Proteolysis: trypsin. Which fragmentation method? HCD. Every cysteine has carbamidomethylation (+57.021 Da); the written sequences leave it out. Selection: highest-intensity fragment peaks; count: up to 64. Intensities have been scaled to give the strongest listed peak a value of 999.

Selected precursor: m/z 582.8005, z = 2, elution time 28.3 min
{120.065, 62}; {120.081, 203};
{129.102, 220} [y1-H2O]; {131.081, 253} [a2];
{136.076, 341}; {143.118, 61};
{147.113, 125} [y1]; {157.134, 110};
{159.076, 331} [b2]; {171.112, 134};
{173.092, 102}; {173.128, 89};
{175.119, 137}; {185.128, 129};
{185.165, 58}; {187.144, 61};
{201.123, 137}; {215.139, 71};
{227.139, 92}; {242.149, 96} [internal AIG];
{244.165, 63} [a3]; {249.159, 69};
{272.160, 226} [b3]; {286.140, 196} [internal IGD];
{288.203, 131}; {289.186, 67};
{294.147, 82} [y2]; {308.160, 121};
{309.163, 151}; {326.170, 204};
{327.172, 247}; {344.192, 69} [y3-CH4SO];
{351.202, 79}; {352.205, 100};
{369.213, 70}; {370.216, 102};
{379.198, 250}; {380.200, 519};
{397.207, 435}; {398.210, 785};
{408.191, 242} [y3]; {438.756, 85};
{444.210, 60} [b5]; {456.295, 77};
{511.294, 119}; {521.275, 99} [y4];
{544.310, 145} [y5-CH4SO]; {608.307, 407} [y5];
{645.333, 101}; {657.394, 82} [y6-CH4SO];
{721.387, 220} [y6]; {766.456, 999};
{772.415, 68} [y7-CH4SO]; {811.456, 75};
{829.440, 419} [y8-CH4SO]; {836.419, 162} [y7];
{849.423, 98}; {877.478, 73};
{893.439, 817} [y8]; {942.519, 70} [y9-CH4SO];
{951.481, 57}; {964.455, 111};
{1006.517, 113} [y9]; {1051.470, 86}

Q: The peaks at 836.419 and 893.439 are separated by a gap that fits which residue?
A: Difference 57.020, in line with glycine (G) (residue mass 57.021).

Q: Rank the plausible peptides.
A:
1. SAIGDISINM(+15.99)K | near certain

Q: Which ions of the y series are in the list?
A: y1, y2, y3, y4, y5, y6, y7, y8 and y9.

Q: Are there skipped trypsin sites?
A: No missed cleavages.

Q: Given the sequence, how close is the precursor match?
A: The error is +0.7 ppm relative to the theoretical m/z of 582.8001.

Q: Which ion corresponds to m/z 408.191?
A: Peak m/z 408.191 -> y3: the last 3 residues (NMK), charge 1+.